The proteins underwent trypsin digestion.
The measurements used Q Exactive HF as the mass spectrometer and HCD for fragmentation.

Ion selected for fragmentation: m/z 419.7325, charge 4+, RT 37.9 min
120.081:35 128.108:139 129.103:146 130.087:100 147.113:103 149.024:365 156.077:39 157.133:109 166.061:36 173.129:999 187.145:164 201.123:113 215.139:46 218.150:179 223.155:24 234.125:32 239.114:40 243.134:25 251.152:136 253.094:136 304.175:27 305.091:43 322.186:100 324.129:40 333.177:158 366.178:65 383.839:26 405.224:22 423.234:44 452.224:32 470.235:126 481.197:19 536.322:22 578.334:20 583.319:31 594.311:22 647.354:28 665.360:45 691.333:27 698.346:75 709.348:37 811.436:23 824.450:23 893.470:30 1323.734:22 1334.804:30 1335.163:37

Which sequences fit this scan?
1. SIALHTLEIDIHN(deam)AK 0.99

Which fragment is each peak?
173.13 is a2; 218.15 is y2; 187.15 is internal-TL-CO; 333.18 is y3; 129.10 is y1-H2O; 251.15 is internal-LH; 253.09 is internal-HN(deam); 470.24 is y4; 201.12 is b2; 147.11 is y1; 130.09 is y1-NH3; 322.19 is internal-ALH; 698.35 is y6; 366.18 is internal-DIH; 215.14 is internal-TL; 423.23 is internal-ALHT; 239.11 is internal-HT; 324.13 is internal-HN(deam)A; 452.22 is y4-H2O; 583.32 is y5; 243.13 is internal-LE; 223.16 is internal-LH-CO; 811.44 is y7